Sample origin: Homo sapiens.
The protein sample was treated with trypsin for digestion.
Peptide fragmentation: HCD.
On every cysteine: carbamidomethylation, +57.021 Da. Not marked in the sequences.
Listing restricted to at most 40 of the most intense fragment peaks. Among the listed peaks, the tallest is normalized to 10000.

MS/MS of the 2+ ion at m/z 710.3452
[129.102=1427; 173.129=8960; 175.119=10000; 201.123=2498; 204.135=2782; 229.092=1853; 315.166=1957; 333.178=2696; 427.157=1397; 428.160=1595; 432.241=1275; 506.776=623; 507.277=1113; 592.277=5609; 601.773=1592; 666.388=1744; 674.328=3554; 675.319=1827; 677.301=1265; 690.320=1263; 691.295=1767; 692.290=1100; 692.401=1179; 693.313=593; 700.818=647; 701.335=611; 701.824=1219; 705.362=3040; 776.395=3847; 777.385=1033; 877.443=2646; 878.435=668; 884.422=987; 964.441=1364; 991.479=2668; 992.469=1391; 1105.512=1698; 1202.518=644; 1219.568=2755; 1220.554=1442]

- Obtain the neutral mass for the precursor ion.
  Taking the proton mass 1.00728 off the m/z and then multiplying by 2 gives 1418.676 Da.

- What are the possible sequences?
  SINNNTAICVEGK, probability 90%

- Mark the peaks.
  y_1-H2O 129.10 | a_2 173.13 | b_2 201.12 | y_2 204.14 | internal NN 229.09 | b_3 315.17 | y_3 333.18 | y_4 432.24 | y_5 592.28 | y_11-NH3²⁺ 601.77 | parent-H2O²⁺ 701.34 | parent-NH3²⁺ 701.82 | y_6 705.36 | y_7 776.40 | y_8 877.44 | y_9 991.48 | y_10 1105.51 | y_11 1219.57

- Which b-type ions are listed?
  b2 and b3.

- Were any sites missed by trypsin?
  None present.

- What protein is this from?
  Mis18-binding protein 1 (MIS18BP1, Q6P0N0), residues 392 to 404.

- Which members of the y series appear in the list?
  y2, y3, y4, y5, y6, y7, y8, y9, y10 and y11.